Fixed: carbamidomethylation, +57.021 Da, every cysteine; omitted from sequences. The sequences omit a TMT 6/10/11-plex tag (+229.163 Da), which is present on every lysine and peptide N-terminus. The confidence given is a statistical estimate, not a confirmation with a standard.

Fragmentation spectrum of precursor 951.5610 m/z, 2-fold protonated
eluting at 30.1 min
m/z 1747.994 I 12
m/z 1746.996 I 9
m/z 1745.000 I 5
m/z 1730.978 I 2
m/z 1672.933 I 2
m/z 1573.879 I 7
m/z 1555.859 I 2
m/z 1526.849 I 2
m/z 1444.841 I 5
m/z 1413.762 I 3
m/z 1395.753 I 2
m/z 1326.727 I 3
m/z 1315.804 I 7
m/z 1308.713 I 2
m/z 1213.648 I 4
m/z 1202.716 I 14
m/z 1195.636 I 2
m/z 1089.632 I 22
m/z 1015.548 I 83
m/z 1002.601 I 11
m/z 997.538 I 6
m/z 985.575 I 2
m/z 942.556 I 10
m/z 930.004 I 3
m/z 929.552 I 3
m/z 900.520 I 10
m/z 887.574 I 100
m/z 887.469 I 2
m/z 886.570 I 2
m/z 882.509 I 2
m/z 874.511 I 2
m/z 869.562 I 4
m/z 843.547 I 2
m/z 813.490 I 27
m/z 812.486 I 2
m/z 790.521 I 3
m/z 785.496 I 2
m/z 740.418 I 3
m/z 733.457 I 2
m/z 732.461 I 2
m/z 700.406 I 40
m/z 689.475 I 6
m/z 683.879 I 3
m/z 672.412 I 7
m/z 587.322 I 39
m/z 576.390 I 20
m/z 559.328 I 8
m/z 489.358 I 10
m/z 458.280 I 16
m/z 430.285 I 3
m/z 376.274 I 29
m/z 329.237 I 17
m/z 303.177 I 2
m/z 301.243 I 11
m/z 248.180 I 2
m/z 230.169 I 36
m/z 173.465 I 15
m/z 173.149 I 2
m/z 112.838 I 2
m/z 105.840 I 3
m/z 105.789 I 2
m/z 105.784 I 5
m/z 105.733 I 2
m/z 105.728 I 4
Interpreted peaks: y1 376.274, y2 489.358, y3 576.390, y4 689.475, y5 790.521, y6 887.574, y7 1002.601, y8 1089.632, y9 1202.716, y10 1315.804, y11 1444.841, y12 1573.879, b1 329.237, b2 458.280, b3 587.322, b4 700.406, b5 813.490, b6 900.520, b7 1015.548, b9 1213.648, b10 1326.727, b11 1413.762, b12 1526.849, y6-H2O 869.562, y7-NH3 985.575, y12-H2O 1555.859, b6-H2O 882.509, b7-H2O 997.538, b9-H2O 1195.636, b10-H2O 1308.713, b11-H2O 1395.753, a1 301.243, a2 430.285, a3 559.328, a4 672.412, a5 785.496, precursor-H2O²⁺ 942.556, tag ion 230.169
Proposed sequence: VEEIISDPTLSLK
Reliability: 99%
Next best: n/a
Modified residues: only the fixed ones
Bond coverage: 12 of 12
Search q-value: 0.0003
Taxon: Chaetomium thermophilum
Order not fixed by the main ion series: none

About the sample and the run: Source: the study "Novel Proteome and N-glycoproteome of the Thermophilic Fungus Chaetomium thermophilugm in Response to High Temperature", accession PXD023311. The biological material was derived from Thermochaetoides thermophila. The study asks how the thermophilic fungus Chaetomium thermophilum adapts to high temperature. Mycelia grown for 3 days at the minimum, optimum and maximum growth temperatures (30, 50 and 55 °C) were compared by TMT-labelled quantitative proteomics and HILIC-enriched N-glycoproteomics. The sample: strain: CGMCC 3.17990; material: mycelium; medium: CCM medium; time: 3 days growth; temperature: 30, 50 and 55 °C mixed in one TMT set; fraction: 18. Protease for the digest: trypsin. Tandem mass spectra were obtained on Q Exactive Plus by means of HCD fragmentation.